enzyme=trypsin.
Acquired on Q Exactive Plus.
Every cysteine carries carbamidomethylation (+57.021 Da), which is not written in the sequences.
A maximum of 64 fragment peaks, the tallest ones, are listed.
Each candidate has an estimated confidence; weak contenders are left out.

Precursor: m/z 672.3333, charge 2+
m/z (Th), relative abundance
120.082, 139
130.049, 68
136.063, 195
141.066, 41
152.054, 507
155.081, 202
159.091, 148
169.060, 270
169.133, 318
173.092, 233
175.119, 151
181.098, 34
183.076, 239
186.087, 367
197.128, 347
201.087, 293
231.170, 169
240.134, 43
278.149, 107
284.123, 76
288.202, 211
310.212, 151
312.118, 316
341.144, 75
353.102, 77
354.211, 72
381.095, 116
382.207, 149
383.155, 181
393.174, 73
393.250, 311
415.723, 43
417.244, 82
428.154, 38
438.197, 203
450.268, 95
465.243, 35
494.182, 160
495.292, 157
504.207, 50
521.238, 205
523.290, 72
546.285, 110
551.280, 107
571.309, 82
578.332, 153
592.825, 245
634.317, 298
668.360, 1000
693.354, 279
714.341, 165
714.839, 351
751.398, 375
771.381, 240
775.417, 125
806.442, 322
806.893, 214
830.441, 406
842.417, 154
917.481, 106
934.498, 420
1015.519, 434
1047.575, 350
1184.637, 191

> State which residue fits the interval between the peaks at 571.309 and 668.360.
Peak-to-peak difference 97.051; matches proline (P), residue mass 97.053.

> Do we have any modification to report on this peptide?
Yes, this peptide has phosphorylation on T6.

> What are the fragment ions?
mz,ion
231.170,y2
571.309,y5
668.360,y6
186.087,b2
382.207,b4
495.292,b5
751.398,y7-H3PO4
169.060,b2-NH3
578.332,b6-H3PO4
1015.519,b10-H3PO4
354.211,a4
310.212,int. PVL
341.144,int. PDQ
438.197,int. PPDQ
551.280,int. PPDQL

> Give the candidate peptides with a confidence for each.
GQPVLT[Phospho]PPDQLV
Confidence: 99%
Other possibilities: -

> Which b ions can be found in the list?
b2, b4 and b5.